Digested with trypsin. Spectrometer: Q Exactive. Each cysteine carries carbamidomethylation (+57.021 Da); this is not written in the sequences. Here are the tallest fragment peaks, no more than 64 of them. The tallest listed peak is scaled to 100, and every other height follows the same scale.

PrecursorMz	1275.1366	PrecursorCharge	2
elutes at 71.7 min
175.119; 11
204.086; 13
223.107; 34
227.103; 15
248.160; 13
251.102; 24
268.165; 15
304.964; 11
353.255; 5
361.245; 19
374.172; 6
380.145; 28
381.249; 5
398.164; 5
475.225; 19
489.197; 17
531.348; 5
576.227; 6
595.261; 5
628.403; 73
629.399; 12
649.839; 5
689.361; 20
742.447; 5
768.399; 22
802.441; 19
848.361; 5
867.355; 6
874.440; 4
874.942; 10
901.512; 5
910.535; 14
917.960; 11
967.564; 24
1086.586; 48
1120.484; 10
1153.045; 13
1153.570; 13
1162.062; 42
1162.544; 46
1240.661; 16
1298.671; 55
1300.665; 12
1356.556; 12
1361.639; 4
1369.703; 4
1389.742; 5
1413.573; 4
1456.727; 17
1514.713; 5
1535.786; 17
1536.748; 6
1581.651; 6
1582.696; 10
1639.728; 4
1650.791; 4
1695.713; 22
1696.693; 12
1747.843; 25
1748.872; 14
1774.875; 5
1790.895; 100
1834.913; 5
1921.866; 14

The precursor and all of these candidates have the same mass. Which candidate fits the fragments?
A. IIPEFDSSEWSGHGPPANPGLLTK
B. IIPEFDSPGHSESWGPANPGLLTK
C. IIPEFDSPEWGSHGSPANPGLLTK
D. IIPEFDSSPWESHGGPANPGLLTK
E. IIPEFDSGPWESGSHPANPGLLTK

Selected: B, IIPEFDSPGHSESWGPANPGLLTK. Counting the matched b and y ions gives 13 for A, 19 for B, 14 for C, 16 for D and 13 for E.

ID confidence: confident
Fragment annotation: 248.160 y2, 268.165 int(PGL), 361.245 y3, 374.172 int(PEF), 381.249 int(PGLL), 489.197 int(PEFD), 531.348 y5, 576.227 int(PEFDS), 628.403 y6, 742.447 y7, 874.440 y17²⁺, 910.535 y9, 917.960 y18²⁺, 967.564 y10, 1153.045 y22-H2O²⁺, 1162.062 y22²⁺, 1162.544 b11-H2O, 1240.661 y12, 1369.703 y13, 1456.727 y14, 1582.696 b14, 1639.728 b15, 1650.791 y16, 1747.843 y17, 1834.913 y18, 1921.866 b18